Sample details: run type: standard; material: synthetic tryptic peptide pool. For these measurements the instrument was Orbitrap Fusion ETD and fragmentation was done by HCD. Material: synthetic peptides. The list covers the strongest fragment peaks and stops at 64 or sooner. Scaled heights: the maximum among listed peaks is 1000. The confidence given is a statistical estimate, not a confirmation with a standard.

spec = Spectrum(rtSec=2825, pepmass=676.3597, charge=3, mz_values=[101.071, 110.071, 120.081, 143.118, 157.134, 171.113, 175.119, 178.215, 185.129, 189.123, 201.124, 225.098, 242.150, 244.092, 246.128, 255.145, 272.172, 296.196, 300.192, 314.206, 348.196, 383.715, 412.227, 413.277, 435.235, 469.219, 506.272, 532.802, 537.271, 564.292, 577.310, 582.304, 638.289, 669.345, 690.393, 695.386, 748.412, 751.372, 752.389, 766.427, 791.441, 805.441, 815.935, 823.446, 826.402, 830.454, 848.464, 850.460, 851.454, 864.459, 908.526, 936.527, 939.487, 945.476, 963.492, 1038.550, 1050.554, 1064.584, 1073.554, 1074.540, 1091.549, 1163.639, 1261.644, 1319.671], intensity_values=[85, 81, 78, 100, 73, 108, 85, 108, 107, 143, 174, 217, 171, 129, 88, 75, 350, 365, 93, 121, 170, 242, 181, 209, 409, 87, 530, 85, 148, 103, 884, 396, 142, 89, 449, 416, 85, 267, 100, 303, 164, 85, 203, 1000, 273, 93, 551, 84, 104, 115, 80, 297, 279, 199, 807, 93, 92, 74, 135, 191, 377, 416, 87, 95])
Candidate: SPFHLLAGLQDGTLAAYPR [0.99]
Molecular formula: C93H143N25O26
Calculated monoisotopic mass: 2026.0636 Da
Explained intensity: 71%
Backbone bonds with an ion: 15 of 18
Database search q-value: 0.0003
Fragment annotation:
- 101.071: Q immonium
- 110.071: H immonium
- 120.081: F immonium
- 143.118: int(GL-CO)
- 157.134: int(LA-CO)
- 171.113: int(GL)
- 175.119: y1
- 185.129: int(LA)
- 242.150: int(LQ)
- 244.092: int(QD)
- 255.145: y2-NH3
- 272.172: y2
- 348.196: b6 2+
- 383.715: b7 2+
- 412.227: b8 2+
- 435.235: y3
- 469.219: b4
- 506.272: y4
- 532.802: b10 2+
- 537.271: y10-H2O 2+
- 564.292: b5-H2O
- 577.310: y5
- 582.304: b5
- 669.345: b13 2+
- 690.393: y6
- 695.386: b6
- 748.412: b7-H2O
- 766.427: b7
- 791.441: y7
- 805.441: b8-H2O
- 823.446: b8
- 830.454: y8-H2O
- 848.464: y8
- 908.526: a9
- 936.527: b9
- 945.476: y9-H2O
- 963.492: y9
- 1064.584: b10
- 1091.549: y10
- 1261.644: y12
- 1319.671: b13-H2O